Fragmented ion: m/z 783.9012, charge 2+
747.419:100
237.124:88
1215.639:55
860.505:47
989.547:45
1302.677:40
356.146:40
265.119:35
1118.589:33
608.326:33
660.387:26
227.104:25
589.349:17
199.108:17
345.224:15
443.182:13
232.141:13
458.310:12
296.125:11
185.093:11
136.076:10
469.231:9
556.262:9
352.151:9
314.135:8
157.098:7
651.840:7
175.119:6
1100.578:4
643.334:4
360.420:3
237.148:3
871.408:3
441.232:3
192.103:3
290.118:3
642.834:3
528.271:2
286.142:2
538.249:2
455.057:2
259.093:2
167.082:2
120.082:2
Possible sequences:
1. TYSPEEISAMILGR (0.99)
PTMs: none
Precursor error: +7.6 ppm
Matched intensity: 95%
Measured neutral mass: 1565.788 Da
Order not fixed by the main ion series: T1-Y2
What each peak is:
747.419:100 (y7)
237.124:88 (a2)
1215.639:55 (y11)
860.505:47 (y8)
989.547:45 (y9)
1302.677:40 (y12)
356.146:40 (internal-PEE)
265.119:35 (b2)
1118.589:33 (y10)
608.326:33 (y11^2+)
660.387:26 (y6)
227.104:25 (internal-PE)
589.349:17 (y5)
199.108:17 (internal-PE-CO)
345.224:15 (y3)
443.182:13 (n/a)
232.141:13 (y2)
458.310:12 (y4)
296.125:11 (internal-SPE-H2O)
185.093:11 (internal-SP)
136.076:10 (immonium Y)
469.231:9 (internal-PEEI)
556.262:9 (internal-PEEIS)
352.151:9 (b3)
314.135:8 (internal-SPE)
157.098:7 (internal-SP-CO)
651.840:7 (y12^2+)
175.119:6 (y1)
1100.578:4 (y10-H2O)
643.334:4 (y12-NH3^2+)
360.420:3 (n/a)
237.148:3 (n/a)
871.408:3 (n/a)
441.232:3 (n/a)
192.103:3 (n/a)
290.118:3 (internal-SAM)
642.834:3 (y12-H2O^2+)
528.271:2 (n/a)
286.142:2 (n/a)
538.249:2 (n/a)
455.057:2 (n/a)
259.093:2 (internal-EE)
167.082:2 (internal-SP-H2O)
120.082:2 (n/a)

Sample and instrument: The material is from Dictyostelium discoideum. enzyme=trypsin. Spectra were recorded on Q Exactive using HCD fragmentation.